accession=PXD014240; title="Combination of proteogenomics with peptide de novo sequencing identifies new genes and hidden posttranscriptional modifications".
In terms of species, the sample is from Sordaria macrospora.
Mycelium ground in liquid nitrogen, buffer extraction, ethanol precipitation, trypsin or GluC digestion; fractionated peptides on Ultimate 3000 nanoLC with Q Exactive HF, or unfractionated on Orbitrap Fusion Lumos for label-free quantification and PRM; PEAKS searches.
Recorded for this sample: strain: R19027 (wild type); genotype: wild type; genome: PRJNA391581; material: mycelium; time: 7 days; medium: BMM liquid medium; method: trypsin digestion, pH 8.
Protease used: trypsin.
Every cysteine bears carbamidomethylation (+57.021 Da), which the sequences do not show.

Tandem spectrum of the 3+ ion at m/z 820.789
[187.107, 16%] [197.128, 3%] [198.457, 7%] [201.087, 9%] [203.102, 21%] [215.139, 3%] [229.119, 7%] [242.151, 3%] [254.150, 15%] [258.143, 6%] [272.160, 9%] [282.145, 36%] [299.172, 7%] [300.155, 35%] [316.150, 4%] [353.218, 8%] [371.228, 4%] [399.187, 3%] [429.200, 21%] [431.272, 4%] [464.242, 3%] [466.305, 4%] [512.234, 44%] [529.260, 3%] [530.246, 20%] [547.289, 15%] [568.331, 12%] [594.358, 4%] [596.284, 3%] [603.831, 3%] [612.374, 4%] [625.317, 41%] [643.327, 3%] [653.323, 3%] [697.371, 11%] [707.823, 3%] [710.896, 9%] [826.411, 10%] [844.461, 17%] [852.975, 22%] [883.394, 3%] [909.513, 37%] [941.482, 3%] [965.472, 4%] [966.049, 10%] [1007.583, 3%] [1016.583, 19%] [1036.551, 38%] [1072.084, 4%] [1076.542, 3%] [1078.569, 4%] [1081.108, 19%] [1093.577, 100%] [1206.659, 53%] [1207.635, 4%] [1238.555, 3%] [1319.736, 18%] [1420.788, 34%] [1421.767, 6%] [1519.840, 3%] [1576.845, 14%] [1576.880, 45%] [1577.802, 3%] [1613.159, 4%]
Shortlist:
* [Acetyl]-ASVETLLQGVTILGPIEEHQRK | 99%
Chemical formula: C108H182N30O35; Calculated mass: 2459.3384 Da; Explained intensity: 86%; Cleavages seen: 17 of 21; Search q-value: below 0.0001; From protein: Malate synthase (SMACR_05223, A0A8S8ZTF3); Protein's organism: Sordaria macrospora; Order taken from the database: A1-S2, P15-I16, Q20-K22
Ion assignments:
internal SV	187.107
internal TL-H2O	197.128
b(2)	201.087
internal TL	215.139
internal VE	229.119
internal LQ	242.151
internal GVT	258.143
a(3)	272.160
b(3)-H2O	282.145
internal LQG	299.172
b(3)	300.155
internal SVE	316.150
internal GVTI	371.228
b(4)	429.200
y(3)	431.272
b(5)-H2O	512.234
b(5)	530.246
y(9)^2	547.289
y(4)	568.331
y(10)^2	603.831
b(6)-H2O	625.317
b(6)	643.327
y(5)	697.371
y(12)^2	710.896
y(6)	826.411
y(15)-NH3^2	844.461
y(15)^2	852.975
y(16)^2	909.513
b(9)	941.482
y(17)^2	966.049
y(18)-H2O^2	1007.583
y(18)^2	1016.583
y(8)	1036.551
y(19)-H2O^2	1072.084
y(9)-NH3	1076.542
y(19)^2	1081.108
y(9)	1093.577
y(10)	1206.659
y(11)	1319.736
y(12)	1420.788
y(13)	1519.840
y(14)	1576.880